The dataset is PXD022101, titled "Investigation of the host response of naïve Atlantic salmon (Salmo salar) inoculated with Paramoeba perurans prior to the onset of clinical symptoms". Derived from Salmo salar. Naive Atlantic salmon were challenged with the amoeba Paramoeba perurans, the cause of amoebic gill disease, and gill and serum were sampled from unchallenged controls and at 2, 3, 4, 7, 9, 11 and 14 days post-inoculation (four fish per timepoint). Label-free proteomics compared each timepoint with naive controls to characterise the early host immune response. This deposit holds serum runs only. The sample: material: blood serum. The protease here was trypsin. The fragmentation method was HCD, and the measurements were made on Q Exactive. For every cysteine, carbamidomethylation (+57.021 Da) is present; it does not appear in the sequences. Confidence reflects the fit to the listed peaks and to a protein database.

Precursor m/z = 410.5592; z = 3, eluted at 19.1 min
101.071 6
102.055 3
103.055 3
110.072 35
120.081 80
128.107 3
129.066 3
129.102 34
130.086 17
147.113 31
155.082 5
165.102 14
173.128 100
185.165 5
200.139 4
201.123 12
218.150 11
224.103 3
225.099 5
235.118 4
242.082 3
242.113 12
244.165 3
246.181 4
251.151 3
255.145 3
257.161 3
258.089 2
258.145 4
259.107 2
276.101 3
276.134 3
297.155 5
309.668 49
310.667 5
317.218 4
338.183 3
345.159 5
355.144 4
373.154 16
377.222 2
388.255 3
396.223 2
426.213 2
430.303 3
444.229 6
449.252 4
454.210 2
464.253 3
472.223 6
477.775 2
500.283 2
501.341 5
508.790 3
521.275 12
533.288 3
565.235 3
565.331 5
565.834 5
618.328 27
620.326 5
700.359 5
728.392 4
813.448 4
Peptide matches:
  FQGATSHLLQK (0.90)
Elemental formula: C55H88N16O16
Error: -0.5 ppm
Protein's organism: Salmo salar
Observed mass: 1228.656 Da
Order not shown by the fragments: F1-Q2, G3-H7, L9-Q10
Fragment matches: [(101.07, "Q immonium"), (110.07, "H immonium"), (120.08, "F immonium"), (129.10, "y1-H2O"), (130.09, "y1-NH3"), (147.11, "y1"), (257.16, "y2-H2O"), (258.15, "y2-NH3"), (259.11, "b2-NH3"), (276.13, "b2"), (338.18, "int(SHL)"), (388.26, "y3"), (477.78, "y9^2"), (501.34, "y4")]